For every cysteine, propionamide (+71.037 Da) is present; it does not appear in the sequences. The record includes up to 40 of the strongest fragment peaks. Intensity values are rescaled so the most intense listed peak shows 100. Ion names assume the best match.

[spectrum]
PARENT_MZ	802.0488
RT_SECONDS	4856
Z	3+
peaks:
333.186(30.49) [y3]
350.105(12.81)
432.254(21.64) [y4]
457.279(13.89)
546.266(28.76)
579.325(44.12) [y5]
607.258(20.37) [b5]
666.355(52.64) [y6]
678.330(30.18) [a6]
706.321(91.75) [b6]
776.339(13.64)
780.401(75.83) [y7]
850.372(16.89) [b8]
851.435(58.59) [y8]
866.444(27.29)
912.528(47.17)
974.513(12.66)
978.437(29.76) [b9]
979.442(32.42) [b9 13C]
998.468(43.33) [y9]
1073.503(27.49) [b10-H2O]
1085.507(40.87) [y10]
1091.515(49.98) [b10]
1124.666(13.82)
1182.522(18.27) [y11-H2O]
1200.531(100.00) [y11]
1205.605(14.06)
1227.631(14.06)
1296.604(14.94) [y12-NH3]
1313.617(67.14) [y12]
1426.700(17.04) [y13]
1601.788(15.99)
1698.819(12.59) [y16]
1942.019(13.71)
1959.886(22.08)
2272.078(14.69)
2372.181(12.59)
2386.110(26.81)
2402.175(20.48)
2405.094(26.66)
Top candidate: LCDFGVSGQLIDSM(ox)ANSFVGTR (secure, 99%)
Modified residues: oxidation on M14
Calculated mass: 2403.1199 Da
Mass error: +1.9 ppm
Bonds covered: 14 of 21
Order taken from the database: L1-G5, S7-G8, G20-R22

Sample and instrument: The sample material stems from Homo sapiens. Recorded for this sample: material: cerebral cortex; clinical group: chronic traumatic encephalopathy; extract: sarkosyl-insoluble fraction. Proteolysis was carried out with trypsin. The mass spectrometer used for acquisition was timsTOF Pro.